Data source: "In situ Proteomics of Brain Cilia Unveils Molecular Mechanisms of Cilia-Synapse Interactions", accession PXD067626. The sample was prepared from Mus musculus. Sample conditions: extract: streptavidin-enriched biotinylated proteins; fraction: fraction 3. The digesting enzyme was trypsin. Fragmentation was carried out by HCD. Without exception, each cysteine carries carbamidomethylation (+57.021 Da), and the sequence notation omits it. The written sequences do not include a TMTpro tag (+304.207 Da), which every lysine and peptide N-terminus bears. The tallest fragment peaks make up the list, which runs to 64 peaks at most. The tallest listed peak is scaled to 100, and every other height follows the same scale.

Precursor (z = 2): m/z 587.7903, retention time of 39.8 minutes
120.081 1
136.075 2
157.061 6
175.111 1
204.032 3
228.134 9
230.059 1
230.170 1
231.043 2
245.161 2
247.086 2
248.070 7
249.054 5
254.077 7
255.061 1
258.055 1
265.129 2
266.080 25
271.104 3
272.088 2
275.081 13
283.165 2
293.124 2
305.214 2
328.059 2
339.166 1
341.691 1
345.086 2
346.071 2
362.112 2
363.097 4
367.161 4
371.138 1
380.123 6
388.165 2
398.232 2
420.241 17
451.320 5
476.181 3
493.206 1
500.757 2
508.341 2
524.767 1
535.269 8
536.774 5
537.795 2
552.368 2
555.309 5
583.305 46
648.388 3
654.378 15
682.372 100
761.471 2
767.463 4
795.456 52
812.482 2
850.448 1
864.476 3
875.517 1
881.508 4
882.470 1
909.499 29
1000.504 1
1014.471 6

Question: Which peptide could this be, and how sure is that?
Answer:
- DYVLNCS (prob. 0.98)

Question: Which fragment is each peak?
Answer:
136.08,Imm-Y
228.13,internal-LN
247.09,internal-NC-CO
248.07,y2-H2O
266.08,y2
275.08,internal-NC
305.21,tag ion
362.11,y3-H2O
363.10,y3-NH3
380.12,y3
388.17,internal-LNC
420.24,b1
476.18,y4-NH3
493.21,y4
555.31,a2
583.31,b2
654.38,a3
682.37,b3
767.46,a4
795.46,b4
881.51,a5
909.50,b5

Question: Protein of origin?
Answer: Importin subunit alpha-7 (Kpna6, O35345), residues 203 to 209.

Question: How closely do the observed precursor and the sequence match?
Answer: The expected m/z is 587.7903, making the error 0.0 ppm.